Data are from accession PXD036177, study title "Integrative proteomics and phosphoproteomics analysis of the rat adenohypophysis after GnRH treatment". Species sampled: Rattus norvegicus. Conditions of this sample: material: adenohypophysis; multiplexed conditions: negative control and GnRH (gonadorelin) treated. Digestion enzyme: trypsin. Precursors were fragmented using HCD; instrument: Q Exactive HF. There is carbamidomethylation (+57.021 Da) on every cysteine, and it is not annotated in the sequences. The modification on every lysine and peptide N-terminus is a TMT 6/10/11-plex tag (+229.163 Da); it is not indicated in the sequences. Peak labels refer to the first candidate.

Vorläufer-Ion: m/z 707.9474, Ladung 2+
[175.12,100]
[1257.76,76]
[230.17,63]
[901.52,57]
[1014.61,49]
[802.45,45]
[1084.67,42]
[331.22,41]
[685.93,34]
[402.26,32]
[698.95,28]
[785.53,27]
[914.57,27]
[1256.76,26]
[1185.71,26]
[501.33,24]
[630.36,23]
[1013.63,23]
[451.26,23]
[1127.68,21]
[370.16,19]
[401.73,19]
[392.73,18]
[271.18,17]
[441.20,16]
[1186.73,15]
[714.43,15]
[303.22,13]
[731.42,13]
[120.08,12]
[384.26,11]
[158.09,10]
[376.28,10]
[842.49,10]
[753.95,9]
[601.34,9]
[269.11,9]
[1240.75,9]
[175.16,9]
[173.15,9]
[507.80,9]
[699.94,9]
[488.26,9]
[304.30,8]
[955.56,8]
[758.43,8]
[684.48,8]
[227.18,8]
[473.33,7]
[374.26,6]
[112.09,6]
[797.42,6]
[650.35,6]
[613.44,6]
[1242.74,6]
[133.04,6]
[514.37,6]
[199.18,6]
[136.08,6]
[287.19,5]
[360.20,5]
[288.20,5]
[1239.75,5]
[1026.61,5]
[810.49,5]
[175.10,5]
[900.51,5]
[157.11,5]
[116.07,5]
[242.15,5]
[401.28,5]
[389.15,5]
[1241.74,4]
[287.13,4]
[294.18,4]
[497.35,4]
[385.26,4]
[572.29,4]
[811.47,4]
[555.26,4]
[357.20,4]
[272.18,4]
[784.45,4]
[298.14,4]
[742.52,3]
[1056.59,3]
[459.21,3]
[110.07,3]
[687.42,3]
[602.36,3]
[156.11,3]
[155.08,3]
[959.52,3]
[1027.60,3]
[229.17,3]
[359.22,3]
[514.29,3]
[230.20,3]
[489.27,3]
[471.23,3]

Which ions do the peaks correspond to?
175.12 is y1+, 288.20 is y2+, 401.28 is y3+, 514.37 is y4+, 613.44 is y5+, 684.48 is y6+, 785.53 is y7+, 914.57 is y8+, 1013.63 is y9+, 1084.67 is y10+, 331.22 is b1+, 402.26 is b2+, 501.33 is b3+, 630.36 is b4+, 731.42 is b5+, 802.45 is b6+, 901.52 is b7+, 1014.61 is b8+, 1127.68 is b9+, 157.11 is y1-H2O+, 158.09 is y1-NH3+, 271.18 is y2-NH3+, 384.26 is y3-NH3+, 497.35 is y4-NH3+, 784.45 is b6-H2O+, 303.22 is a1+, 374.26 is a2+, 473.33 is a3+, 698.95 is prec-H2O++, 199.18 is int(LL-CO), 227.18 is int(LL), 112.09 is immonium R-NH3, 230.17 is intact tag

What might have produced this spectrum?
TAVETAVLLLR
How sure: confident, 99%
Not ruled out: none close

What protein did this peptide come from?
T-complex protein 1 subunit gamma (Cct3, Q6P502), residues 508 to 518.

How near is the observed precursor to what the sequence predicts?
By calculation the m/z is 707.9452, which means an error of +3.1 ppm.